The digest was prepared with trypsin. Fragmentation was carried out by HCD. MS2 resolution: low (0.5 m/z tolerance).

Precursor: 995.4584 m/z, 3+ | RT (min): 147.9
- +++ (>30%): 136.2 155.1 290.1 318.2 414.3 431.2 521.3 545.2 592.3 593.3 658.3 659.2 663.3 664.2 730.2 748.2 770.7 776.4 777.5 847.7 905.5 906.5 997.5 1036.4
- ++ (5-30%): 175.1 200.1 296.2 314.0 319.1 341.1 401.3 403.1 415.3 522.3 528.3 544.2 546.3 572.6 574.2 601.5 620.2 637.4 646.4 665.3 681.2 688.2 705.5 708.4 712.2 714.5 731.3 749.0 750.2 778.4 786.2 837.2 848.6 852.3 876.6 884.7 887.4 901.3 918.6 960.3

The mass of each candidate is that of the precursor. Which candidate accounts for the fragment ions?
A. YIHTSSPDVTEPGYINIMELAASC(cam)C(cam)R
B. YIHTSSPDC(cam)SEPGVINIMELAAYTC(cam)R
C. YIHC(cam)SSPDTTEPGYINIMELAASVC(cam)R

C; YIHC(cam)SSPDTTEPGYINIMELAASVC(cam)R.

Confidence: high
What each peak is:
  663.3 y6
  905.5 y8
  847.7 y15²⁺
  776.4 y7
  592.3 y5
  521.3 y4
  1036.4 y9
  906.5 y8+i
  748.2 b6
  664.2 y6+i
  414.3 b3
  770.7 y13²⁺
  593.3 y5+i
  136.2 immonium Y
  714.5 b13-H2O²⁺
  918.6 b16²⁺
  175.1 y1
  574.2 b4
  960.3 b8
  522.3 y4+i
  646.4 b11²⁺ or y6-NH3
  852.3 b15-H2O²⁺